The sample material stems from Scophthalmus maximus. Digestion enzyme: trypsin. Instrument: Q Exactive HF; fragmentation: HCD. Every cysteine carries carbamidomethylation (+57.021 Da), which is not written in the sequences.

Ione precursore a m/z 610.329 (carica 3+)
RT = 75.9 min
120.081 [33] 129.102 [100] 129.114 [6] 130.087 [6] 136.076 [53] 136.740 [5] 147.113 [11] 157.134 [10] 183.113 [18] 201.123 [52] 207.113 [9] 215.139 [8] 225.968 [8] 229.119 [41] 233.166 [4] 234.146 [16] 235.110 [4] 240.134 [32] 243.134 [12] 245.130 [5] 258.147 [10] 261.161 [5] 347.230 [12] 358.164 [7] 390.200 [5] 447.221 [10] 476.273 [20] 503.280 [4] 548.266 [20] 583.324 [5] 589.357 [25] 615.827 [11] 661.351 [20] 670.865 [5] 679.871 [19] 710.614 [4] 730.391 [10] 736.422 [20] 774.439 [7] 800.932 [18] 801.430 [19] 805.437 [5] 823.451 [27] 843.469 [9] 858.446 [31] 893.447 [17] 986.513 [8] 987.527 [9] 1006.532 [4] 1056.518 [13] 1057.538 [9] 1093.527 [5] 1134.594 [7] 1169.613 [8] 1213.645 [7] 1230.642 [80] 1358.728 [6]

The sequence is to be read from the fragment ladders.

The precursor at m/z 610.329, charge 3+, has a neutral mass of 1827.965 Da.

y series from the C-terminal end, starting value H2O + H+ (19.018):
y1 147.113: +128.095 = K
y2 234.146: +87.033 = S
y3 347.230: +113.084 = L/I
y4 476.273: +129.043 = E
y5 589.357: +113.084 = L/I
y6 736.422: +147.065 = F
y7 823.451: +87.029 = S
y8 986.513: +163.062 = Y
y10 1230.642: +244.129 = a gap, perhaps F + P, or L/I + M
y11 1358.728: +128.086 = K
Interval from the last y ion to the full peptide (MH+): 470.24 = unidentified residues

Series: b; read from: N-terminus; start: a proton (1.007):
b2 229.119: +228.112 = a gap, perhaps D + L/I, or E + V, or M + P
b? 843.469: +614.350 = unidentified residues
b? 1006.532: +163.063 = Y

Between the cleavages of b 229.119 and y 1358.728, by the precursor mass: 242.13 = a gap, perhaps E + L/I, or K + N

These steps get as far as [228.112 Da][242.13 Da]K[244.129 Da]YSFLELSK, leaving the gaps open. Any L could be I.

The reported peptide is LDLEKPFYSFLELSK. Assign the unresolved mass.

LD weighs 228.111, for the gap of 228.112.
LE weighs 242.127, for the gap of 242.13.
PF weighs 244.121, for the gap of 244.129.
Its calculated mass is 1827.966 Da, and the precursor gives 1827.965.

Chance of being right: 99%
Fragment annotation: 147.113: y1, 234.146: y2, 347.230: y3, 476.273: y4, 589.357: y5, 736.422: y6, 823.451: y7, 986.513: y8, 1230.642: y10, 615.827: y10++, 1358.728: y11, 679.871: y11++, 800.932: y13++, 858.446: y14++, 229.119: b2, 843.469: b7, 1006.532: b8, 129.102: y1-H2O, 130.087: y1-NH3, 805.437: y7-H2O, 670.865: y11-H2O++, 201.123: a2, 207.113: int SF-CO, 215.139: int LE-CO, 233.166: int FL-CO, 235.110: int SF, 240.134: int EK-H2O, 243.134: int LE, 245.130: int PF, 258.147: int EK, 261.161: int FL, 358.164: int DLE, 390.200: int FLE, 120.081: immonium F, 136.076: immonium Y, 801.430: y13++ 13C